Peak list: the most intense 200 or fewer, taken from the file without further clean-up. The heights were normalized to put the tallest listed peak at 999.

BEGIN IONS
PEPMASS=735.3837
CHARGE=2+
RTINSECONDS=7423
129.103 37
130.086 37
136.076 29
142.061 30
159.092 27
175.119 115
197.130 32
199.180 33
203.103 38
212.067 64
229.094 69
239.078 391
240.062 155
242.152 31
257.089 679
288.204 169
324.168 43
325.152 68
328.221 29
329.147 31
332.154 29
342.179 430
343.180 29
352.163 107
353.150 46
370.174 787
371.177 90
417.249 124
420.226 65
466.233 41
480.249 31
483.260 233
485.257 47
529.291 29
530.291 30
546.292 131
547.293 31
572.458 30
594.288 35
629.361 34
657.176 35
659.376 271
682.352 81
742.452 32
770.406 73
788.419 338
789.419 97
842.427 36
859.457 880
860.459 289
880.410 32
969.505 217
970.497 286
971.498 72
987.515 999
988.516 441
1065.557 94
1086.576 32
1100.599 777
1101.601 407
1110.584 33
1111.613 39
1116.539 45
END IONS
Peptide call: [+27.9949]-NNLLQAELEELR (65%)
Observed mass: 1468.753 Da
Matched peaks:
  175.119 y1
  229.094 a2
  239.078 b2-H2O
  240.062 b2-NH3
  242.152 internal-LQ
  257.089 b2
  288.204 y2
  329.147 internal-QAE
  342.179 a3
  343.180 a3 13C
  352.163 b3-H2O
  353.150 b3-NH3
  370.174 b3
  371.177 b3 13C
  417.249 y3
  466.233 b4-NH3
  483.260 b4
  485.257 y8-H2O^2+
  546.292 y4
  547.293 y4 13C
  594.288 b5-NH3
  659.376 y5
  682.352 b6
  770.406 y6-H2O
  788.419 y6
  789.419 y6 13C
  842.427 y7-NH3
  859.457 y7
  860.459 y7 13C
  969.505 y8-H2O
  970.497 y8-NH3
  971.498 y8-NH3 13C
  987.515 y8
  988.516 y8 13C
  1100.599 y9
  1101.601 y9 13C

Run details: The biological source of the sample is Sus scrofa. Recorded for this sample: material: vocal fold; treatment: decellularized. The sample was digested using trypsin. Mass spectrometer: Orbitrap Fusion.